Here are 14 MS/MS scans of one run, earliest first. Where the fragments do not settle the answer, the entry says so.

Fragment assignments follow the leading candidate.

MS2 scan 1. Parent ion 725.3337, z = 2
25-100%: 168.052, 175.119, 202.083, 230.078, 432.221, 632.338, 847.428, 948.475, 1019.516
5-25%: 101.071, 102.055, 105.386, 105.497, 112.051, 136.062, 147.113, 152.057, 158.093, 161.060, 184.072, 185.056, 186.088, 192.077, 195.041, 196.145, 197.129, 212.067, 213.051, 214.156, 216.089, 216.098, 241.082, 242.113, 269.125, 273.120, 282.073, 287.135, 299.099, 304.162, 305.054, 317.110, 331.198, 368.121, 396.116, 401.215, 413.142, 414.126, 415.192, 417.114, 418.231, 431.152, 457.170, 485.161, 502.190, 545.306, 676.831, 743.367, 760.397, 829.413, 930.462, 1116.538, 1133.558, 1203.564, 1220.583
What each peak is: 175.119 [y1 +R] | 304.162 [y2 +E] | 432.221 [y3 +Q] | 545.306 [y4 +L] | 632.338 [y5 +S] | 760.397 [y6 +Q] | 847.428 [y7 +S] | 948.475 [y8 +T] | 1019.516 [y9 +A] | 1133.558 [y10 +N] | 1220.583 [y11 +S] | 230.078 [b2 +ND] | 317.110 [b3 +S] | 431.152 [b4 +N] | 502.190 [b5 +A] | 158.093 [y1-NH3] | 287.135 [y2-NH3] | 415.192 [y3-NH3] | 743.367 [y6-NH3] | 829.413 [y7-H2O] | 930.462 [y8-H2O] | 1116.538 [y10-NH3] | 1203.564 [y11-NH3] | 212.067 [b2-H2O] | 213.051 [b2-NH3] | 299.099 [b3-H2O] | 413.142 [b4-H2O] | 414.126 [b4-NH3] | 485.161 [b5-NH3] | 202.083 [a2] | 186.088 [internal NA] | 216.098 [internal SQ] | 273.120 [internal SNA] | 101.071 [imm. Q] | 102.055 [imm. E]
Candidate: NDSNATSQSLQER - almost certain, 99%
Share of listed intensity explained: 71%
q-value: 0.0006
Cleavage: one end was not made by the enzyme

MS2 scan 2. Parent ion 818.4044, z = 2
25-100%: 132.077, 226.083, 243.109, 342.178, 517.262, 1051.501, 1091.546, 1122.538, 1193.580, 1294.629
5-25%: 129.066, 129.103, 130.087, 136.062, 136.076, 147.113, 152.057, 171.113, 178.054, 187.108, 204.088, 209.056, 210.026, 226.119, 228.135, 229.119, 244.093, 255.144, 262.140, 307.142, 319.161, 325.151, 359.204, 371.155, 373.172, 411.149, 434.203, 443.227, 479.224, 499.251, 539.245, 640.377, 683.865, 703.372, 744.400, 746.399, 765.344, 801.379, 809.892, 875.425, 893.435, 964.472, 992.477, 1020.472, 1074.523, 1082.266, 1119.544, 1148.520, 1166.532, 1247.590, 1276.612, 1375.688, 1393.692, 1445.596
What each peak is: no ion series assigned
Candidate: none found

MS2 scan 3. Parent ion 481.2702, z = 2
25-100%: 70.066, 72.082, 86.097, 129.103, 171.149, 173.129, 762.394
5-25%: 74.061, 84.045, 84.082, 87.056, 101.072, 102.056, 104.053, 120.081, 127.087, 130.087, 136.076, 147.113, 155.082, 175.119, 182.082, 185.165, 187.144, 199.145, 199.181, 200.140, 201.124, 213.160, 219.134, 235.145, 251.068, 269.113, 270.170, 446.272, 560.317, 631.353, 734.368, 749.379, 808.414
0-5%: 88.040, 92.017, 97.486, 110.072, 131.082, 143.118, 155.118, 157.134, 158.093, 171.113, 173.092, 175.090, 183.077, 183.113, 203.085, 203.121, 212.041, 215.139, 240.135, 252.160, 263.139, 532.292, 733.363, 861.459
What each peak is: 175.119 [y1 +R] | 446.272 [y4 +SAI] | 560.317 [y5 +N] | 631.353 [y6 +A] | 762.394 [y7 +M] | 861.459 [y8 +V] | 199.145 [b2 +VV] | 158.093 [y1-NH3] | 171.149 [a2] | 175.090 [internal MA-CO] | 203.085 [internal MA] | 72.082 [imm. V] | 86.097 [imm. L/I] | 87.056 [imm. N] | 104.053 [imm. M]
Candidate: VVMANSAIR with an M+1 precursor - almost certain, 99%
Share of listed intensity explained: 45%
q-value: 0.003

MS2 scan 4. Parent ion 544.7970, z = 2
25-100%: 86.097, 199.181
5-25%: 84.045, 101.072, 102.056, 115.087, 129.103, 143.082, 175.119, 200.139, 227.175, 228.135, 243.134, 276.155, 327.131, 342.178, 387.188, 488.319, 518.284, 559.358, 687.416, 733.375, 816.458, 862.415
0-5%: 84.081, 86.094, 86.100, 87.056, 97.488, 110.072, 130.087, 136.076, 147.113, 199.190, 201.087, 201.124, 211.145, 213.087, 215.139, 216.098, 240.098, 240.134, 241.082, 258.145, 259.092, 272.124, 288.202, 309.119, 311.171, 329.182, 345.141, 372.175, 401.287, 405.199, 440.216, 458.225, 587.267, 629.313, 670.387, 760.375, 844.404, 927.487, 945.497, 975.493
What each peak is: 175.119 [y1 +R] | 288.202 [y2 +L] | 401.287 [y3 +L] | 488.319 [y4 +S] | 559.358 [y5 +A] | 687.416 [y6 +Q] | 816.458 [y7 +E] | 945.497 [y8 +E] | 143.082 [b2 +AA] | 272.124 [b3 +E] | 670.387 [y6-NH3] | 927.487 [y8-H2O] | 115.087 [a2] | 84.045 [imm. E-H2O] | 86.097 [imm. L/I] | 101.072 [imm. Q] | 102.056 [imm. E]
Candidate: AAEEQASLLR with an M+1 precursor - highly likely, 90%
Share of listed intensity explained: 44%
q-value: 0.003

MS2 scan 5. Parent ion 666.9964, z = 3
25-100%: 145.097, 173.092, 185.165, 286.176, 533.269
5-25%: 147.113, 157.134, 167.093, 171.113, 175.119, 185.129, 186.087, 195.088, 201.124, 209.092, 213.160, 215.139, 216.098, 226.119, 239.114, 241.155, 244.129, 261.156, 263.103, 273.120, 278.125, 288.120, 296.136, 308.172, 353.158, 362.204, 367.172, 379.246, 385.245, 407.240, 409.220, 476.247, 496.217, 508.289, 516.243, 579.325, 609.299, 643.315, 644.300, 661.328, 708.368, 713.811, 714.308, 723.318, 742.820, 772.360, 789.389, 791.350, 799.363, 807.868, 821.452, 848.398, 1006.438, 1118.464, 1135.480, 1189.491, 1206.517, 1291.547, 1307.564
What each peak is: 147.113 [y1 +K] | 261.156 [y2 +N] | 807.868 [y15²⁺] | 173.092 [b2 +TA] | 286.176 [b3 +I] | 385.245 [b4 +V] | 244.129 [y2-NH3] | 742.820 [y14-NH3²⁺] | 799.363 [y15-NH3²⁺] | 848.398 [y16-H2O²⁺] | 145.097 [a2]
Candidate: TAIVIAHTAEGC[Carbamidomethyl]QQGNSNK - more likely than not, 65%

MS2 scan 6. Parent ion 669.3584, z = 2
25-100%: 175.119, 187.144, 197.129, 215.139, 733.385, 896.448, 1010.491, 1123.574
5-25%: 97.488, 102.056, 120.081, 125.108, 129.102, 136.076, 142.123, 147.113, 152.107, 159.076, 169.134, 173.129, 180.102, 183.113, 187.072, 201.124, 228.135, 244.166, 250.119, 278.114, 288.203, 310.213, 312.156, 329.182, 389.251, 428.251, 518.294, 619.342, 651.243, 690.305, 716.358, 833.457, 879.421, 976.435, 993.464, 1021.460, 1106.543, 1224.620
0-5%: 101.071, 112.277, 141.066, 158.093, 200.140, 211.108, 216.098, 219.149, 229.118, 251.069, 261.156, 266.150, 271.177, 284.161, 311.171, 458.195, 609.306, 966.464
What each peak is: 175.119 [y1 +R] | 518.294 [y4 +E[Methyl]TV] | 619.342 [y5 +T] | 733.385 [y6 +N] | 896.448 [y7 +Y] | 1010.491 [y8 +N] | 1123.574 [y9 +I] | 1224.620 [y10 +T] | 215.139 [b2 +LT] | 158.093 [y1-NH3] | 716.358 [y6-NH3] | 879.421 [y7-NH3] | 993.464 [y8-NH3] | 1106.543 [y9-NH3] | 197.129 [b2-H2O] | 310.213 [b3-H2O] | 187.144 [a2] | 173.129 [internal TV-CO] | 183.113 [internal TV-H2O] | 200.140 [internal IN-CO] | 201.124 [internal TV] | 216.098 [internal NT] | 228.135 [internal IN] | 250.119 [internal NY-CO] | 278.114 [internal NY] | 311.171 [internal TIN-H2O] | 329.182 [internal TIN] | 136.076 [imm. Y]
Candidate: LTINYNTE[Methyl]TVR - about even, 40%; else LTINYNTETVR[Methyl] - less likely, 15%

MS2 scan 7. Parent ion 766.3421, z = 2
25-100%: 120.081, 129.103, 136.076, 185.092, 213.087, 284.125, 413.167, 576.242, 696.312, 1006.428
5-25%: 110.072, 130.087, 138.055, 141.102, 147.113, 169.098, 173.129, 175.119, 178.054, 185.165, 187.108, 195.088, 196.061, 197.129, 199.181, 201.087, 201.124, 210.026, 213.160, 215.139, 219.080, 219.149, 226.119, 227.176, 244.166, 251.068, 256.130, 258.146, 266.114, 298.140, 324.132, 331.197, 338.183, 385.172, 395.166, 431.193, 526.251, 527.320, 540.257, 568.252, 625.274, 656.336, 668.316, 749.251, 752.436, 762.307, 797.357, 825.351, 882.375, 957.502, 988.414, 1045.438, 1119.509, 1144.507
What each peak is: 576.242 [y5] | 762.307 [y7 +GE] | 1006.428 [y9 +PF] | 1119.509 [y10 +I] | 213.087 [b2 +DP] | 284.125 [b3 +A] | 413.167 [b4 +E] | 526.251 [b5 +I] | 988.414 [y9-H2O] | 266.114 [b3-H2O] | 185.092 [a2] | 256.130 [a3] | 385.172 [a4] | 141.102 [internal PA-CO] | 169.098 [internal PA] | 195.088 [internal HG] | 201.087 [internal AE] | 298.140 [internal PAE] | 324.132 [internal GEH] | 395.166 [internal EHGA] | 431.193 [internal PFGE] | 568.252 [internal PFGEH] | 625.274 [internal PFGEHG] | 110.072 [imm. H] | 120.081 [imm. F] | 136.076 [imm. Y]
Candidate: DPAEIPFGEHGAEY - highly likely, 90%
Share of listed intensity explained: 60%
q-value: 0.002
Cleavage: one end was not made by the enzyme

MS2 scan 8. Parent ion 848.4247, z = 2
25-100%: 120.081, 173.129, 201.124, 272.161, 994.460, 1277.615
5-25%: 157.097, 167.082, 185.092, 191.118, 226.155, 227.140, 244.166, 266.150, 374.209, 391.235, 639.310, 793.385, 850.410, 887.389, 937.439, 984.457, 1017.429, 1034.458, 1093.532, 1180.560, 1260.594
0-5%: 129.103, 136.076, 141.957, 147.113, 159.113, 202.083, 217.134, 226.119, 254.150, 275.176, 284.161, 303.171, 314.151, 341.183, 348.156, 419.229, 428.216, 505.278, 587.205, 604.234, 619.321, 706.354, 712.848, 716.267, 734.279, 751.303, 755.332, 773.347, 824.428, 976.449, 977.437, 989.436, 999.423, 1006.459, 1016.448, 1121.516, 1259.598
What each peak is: 147.113 [y1 +K] | 244.166 [y2 +P] | 391.235 [y3 +F] | 505.278 [y4 +N] | 619.321 [y5 +N] | 706.354 [y6 +S] | 201.124 [b2 +SI] | 272.161 [b3 +A] | 129.103 [y1-H2O] | 226.155 [y2-H2O] | 227.140 [y2-NH3] | 374.209 [y3-NH3] | 254.150 [b3-H2O] | 173.129 [a2] | 157.097 [internal PS-CO] | 167.082 [internal PS-H2O] | 185.092 [internal PS] | 202.083 [internal SN] | 120.081 [imm. F]
Candidate: SIAM[Oxidation]PSIGSGASNNFPK with an M+2 precursor - about even, 55%; else SIAMP[Oxidation]SIGSGASNNFPK with an M+2 precursor - less likely, 30%

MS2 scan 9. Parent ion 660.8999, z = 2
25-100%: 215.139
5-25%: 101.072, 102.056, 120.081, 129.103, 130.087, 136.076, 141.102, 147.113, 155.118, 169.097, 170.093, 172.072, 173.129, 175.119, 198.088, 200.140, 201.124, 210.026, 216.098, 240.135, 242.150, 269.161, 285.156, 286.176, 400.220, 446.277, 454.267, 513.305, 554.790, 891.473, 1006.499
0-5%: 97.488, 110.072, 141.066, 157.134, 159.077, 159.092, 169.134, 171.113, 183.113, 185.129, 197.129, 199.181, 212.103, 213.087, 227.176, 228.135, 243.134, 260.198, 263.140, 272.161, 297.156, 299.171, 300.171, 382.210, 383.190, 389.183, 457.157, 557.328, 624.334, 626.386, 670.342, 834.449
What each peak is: 215.139 [y2 +PV] | 286.176 [y3 +A] | 454.267 [y5 +PA] | 242.150 [b2 +LQ] | 400.220 [b4 +TG] | 513.305 [b5 +L] | 197.129 [y2-H2O] | 382.210 [b4-H2O] | 383.190 [b4-NH3] | 624.334 [b6-NH3] | 240.135 [internal PAA] | 272.161 [internal TGL] | 299.171 [internal GLQ] | 101.072 [imm. Q]
Candidate: LQTGLQLIPAAPV - almost certain, 98%
Share of listed intensity explained: 35%
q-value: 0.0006
Cleavage: one end was not made by the enzyme

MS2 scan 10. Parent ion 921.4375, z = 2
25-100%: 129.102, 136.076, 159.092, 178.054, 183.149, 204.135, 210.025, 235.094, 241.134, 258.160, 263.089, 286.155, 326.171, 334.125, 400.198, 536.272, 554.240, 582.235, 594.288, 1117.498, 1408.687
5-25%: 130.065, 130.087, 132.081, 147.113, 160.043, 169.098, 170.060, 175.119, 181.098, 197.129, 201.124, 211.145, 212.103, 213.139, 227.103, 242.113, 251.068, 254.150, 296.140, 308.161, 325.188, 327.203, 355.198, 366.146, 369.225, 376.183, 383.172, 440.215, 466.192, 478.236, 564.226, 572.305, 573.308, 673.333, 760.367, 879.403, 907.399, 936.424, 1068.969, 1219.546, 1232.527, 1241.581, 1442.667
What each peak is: 536.272 [y5] | 673.333 [y6 +H] | 760.367 [y7 +S] | 1117.498 [y10 +PEM] | 1232.527 [y11 +D] | 1442.667 [y13 +PI] | 286.155 [b2 +WV] | 400.198 [b3 +N] | 383.172 [b3-NH3] | 258.160 [a2] | 242.113 [internal PSG] | 325.188 [internal NPI] | 326.171 [internal PID] | 355.198 [internal PSGL] | 440.215 [internal NPID] | 582.235 [internal PEMSH] | 136.076 [imm. Y] | 159.092 [imm. W]
Candidate: WVNPIDPEMSHPSGLY - highly likely, 90%
Share of listed intensity explained: 41%
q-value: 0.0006
Cleavage: one end was not made by the enzyme

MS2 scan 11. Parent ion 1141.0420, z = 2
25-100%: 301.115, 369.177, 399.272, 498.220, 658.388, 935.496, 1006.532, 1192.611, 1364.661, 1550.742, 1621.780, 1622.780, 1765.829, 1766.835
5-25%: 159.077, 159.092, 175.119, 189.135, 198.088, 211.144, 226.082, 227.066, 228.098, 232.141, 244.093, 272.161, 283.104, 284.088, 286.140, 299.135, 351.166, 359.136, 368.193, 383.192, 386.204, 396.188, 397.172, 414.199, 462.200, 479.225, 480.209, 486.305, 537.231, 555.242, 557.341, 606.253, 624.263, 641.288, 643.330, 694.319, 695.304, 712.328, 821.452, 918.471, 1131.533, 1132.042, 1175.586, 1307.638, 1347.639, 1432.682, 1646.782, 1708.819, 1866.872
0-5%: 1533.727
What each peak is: 175.119 [y1 +R] | 244.093 [b2 +QD] | 301.115 [b3 +G] | 414.199 [b4 +L] | 226.082 [b2-H2O] | 227.066 [b2-NH3] | 283.104 [b3-H2O] | 284.088 [b3-NH3] | 396.188 [b4-H2O] | 397.172 [b4-NH3] | 498.220 [b5-NH3] | 555.242 [b6-NH3] | 641.288 [b7-H2O] | 712.328 [b8-H2O] | 386.204 [a4] | 1132.042 [precursor-H2O²⁺] | 272.161 [internal GLT] | 286.140 [internal DGL] | 359.136 [internal WGD] | 159.092 [imm. W]
Candidate: QDGLTGSAWGDWSLYTASPLR - highly likely, 90%
Share of listed intensity explained: 22%
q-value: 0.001
Cleavage: one end was not made by the enzyme

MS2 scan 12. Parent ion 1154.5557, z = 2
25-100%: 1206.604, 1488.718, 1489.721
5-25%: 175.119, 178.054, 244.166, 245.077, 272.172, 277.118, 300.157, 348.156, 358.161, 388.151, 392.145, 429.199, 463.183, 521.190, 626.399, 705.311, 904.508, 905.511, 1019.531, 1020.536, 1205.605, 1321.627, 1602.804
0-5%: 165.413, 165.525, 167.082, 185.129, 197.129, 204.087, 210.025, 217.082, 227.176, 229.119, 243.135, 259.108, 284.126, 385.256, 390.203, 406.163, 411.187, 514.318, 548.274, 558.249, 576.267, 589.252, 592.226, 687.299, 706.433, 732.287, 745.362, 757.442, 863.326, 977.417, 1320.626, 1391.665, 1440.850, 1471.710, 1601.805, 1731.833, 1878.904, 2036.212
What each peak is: 175.119 [y1 +R] | 272.172 [y2 +P] | 385.256 [y3 +L] | 626.399 [y5 +IQ] | 757.442 [y6 +M] | 904.508 [y7 +F] | 1019.531 [y8 +D] | 1205.605 [y10 +GE] | 1320.626 [y11 +D] | 1391.665 [y12 +A] | 1488.718 [y13 +P] | 1601.805 [y14 +I] | 185.129 [b2 +AL] | 300.157 [b3 +D] | 429.199 [b4 +E] | 576.267 [b5 +F] | 705.311 [b6 +E] | 411.187 [b4-H2O] | 687.299 [b6-H2O] | 548.274 [a5] | 284.126 [internal PAD] | 358.161 [internal LDE] | 388.151 [internal EFE-H2O] | 390.203 [internal FEI] | 392.145 [internal DEF] | 406.163 [internal EFE] | 521.190 [internal DEFE] | 905.511 [y7 iso1] | 1020.536 [y8 iso1] | 1206.604 [y10 iso1] | 1321.627 [y11 iso1] | 1489.721 [y13 iso1] | 1602.804 [y14 iso1]
Candidate: ALDEFEIPADGEDFMIQLPR with an M+2 precursor - almost certain, 99%
Share of listed intensity explained: 72%
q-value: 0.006

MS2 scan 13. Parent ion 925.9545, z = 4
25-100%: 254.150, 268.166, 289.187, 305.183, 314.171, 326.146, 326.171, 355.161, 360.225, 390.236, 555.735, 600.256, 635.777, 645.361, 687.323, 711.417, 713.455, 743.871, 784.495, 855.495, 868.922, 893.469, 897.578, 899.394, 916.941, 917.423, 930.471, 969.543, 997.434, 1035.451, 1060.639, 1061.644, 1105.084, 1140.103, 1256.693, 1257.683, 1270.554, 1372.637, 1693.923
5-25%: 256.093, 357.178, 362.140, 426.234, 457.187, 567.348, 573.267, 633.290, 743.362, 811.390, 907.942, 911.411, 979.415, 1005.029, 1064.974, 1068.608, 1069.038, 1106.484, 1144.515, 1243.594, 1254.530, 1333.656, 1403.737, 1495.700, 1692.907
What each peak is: 289.187 [y3 +AAK] | 360.225 [y4 +A] | 645.361 [y7 +DAV] | 855.495 [y9 +PL] | 969.543 [y10 +N] | 1068.608 [y11 +V] | 1256.693 [y13 +ST] | 1403.737 [y14 +F] | 930.471 [y18²⁺] | 907.942 [y35⁴⁺] | 633.290 [b6] | 997.434 [b9 +YNS] | 1270.554 [b12 +MAA] | 254.150 [b3-H2O] | 979.415 [b9-H2O] | 314.171 [internal VVD] | 326.146 [internal PNN] | 326.171 [internal PLD] | 357.178 [internal DAVA] | 362.140 [internal VM[Oxidation]D] | 457.187 [internal PNNM]
Candidate: ATVM[Oxidation]DVYNSMAAVVDGTVPNNMFSTVNPLDAVAAAK with an M+1 precursor - highly likely, 90%
Share of listed intensity explained: 33%
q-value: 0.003

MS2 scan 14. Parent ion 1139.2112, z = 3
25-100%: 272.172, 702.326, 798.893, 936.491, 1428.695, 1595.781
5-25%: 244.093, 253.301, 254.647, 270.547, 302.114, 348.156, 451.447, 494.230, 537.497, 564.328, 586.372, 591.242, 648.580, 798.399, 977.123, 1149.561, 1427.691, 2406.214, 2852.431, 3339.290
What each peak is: 564.328 [y4] | 936.491 [y8] | 1427.691 [y13] | 1595.781 [y15 +PA] | 798.399 [y15²⁺] | 348.156 [b3 +AFE] | 591.242 [b5 +NE] | 244.093 [internal ADG] | 702.326 [internal PVGFWD] | 798.893 [y15²⁺ iso1] | 1428.695 [y13 iso1]
Candidate: AFENELGVQEPVGFWDPAGFTADGSVENFKR with an M+2 precursor - about even, 60%

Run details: Experimental condition: organism: Montipora capitata; material: coral tissue and skeletal matrix. The protease here was trypsin. Measured on Q Exactive (HCD).